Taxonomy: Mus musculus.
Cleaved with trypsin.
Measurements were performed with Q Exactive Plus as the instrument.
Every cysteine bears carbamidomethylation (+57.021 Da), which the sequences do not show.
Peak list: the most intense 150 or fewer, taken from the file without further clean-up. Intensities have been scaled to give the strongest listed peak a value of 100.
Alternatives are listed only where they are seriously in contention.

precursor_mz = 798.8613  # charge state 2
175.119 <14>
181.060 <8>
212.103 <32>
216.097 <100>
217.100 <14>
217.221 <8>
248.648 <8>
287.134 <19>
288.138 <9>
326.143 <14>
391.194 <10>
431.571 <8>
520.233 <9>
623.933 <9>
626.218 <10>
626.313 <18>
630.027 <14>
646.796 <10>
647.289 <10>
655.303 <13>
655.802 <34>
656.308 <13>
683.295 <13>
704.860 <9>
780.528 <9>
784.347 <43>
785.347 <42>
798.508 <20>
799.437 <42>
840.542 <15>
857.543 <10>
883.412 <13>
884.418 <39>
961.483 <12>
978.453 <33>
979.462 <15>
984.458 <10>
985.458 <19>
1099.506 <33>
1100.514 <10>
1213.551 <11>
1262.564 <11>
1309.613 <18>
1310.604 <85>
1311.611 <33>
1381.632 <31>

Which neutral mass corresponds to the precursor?
The calculation (m/z − 1.00728) × 2 returns 1595.708 Da.

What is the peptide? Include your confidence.
SQAPNN[Deamidated]TVTYESER
Reliability: 0.85
Not ruled out: SQAPN[Deamidated]NTVTYESER (confidence 0.10)
The doubt is over which residue is modified.

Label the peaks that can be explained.
175.12: y1, 391.19: y3, 520.23: y4, 683.30: y5, 784.35: y6, 883.41: y7, 984.46: y8, 1099.51: y9, 1213.55: y10, 1310.60: y11, 655.80: y11^2, 1381.63: y12, 216.10: b2, 287.13: b3, 646.80: y11-18^2, 647.29: y11-17^2, 212.10: int(PN), 217.10: b2 M+1, 656.31: y11^2 M+1, 785.35: y6 M+1, 1100.51: y9 M+1, 1311.61: y11 M+1

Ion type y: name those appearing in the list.
y1, y3, y4, y5, y6, y7, y8, y9, y10, y11 and y12.

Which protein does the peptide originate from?
E3 ubiquitin-protein ligase RLIM (Rlim, Q9WTV7), residues 340 to 353.

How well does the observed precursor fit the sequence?
A theoretical m/z of 798.8604 puts the error at +1.1 ppm.

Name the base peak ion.
The ion b2 gives the peak at m/z 216.097; it corresponds to the first 2 residues (SQ), charge 1+.